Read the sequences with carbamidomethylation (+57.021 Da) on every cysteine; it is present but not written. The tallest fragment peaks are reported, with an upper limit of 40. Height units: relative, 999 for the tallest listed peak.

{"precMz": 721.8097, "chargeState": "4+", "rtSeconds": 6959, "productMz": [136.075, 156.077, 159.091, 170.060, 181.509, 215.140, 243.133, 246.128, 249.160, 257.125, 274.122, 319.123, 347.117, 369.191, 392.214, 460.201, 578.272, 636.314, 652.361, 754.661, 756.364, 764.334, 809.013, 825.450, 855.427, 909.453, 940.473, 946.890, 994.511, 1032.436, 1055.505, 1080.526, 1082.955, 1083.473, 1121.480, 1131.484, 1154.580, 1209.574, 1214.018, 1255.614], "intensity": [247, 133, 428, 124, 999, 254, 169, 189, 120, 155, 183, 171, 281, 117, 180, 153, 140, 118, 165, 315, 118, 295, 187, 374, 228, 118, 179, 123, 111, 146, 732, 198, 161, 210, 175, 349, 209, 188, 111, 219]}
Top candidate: WCIYPTYDYTHCLCDSIEHITH [90%]
Chemical formula: C128H178N32O39S3
Monoisotopic mass: 2883.2091 Da
Mass error: +0.2 ppm
Explained intensity: 31%
Bond coverage: 8 of 21
Measured neutral mass: 2883.210 Da
Order not shown by the fragments: W1-C2, Y7-I17, E18-I20
What each peak is: 136.08: Imm-Y, 156.08: y1, 159.09: Imm-W, 257.13: y2, 319.12: a2, 347.12: b2, 460.20: b3, 636.31: y5, 754.66: y18 3+, 809.01: y19 3+, 1032.44: y16 2+, 1082.96: y17 2+, 1131.48: y18 2+

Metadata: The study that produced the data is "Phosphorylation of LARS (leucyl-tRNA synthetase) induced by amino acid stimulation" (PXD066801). Source organism: Homo sapiens. Recorded for this sample: strain: HEK293T; material: cells; genotype: overexpression of FLAG-tagged LARS; extract: anti-FLAG affinity purification, in-gel digest of LARS band. The protease used was trypsin. The data come from Orbitrap Eclipse.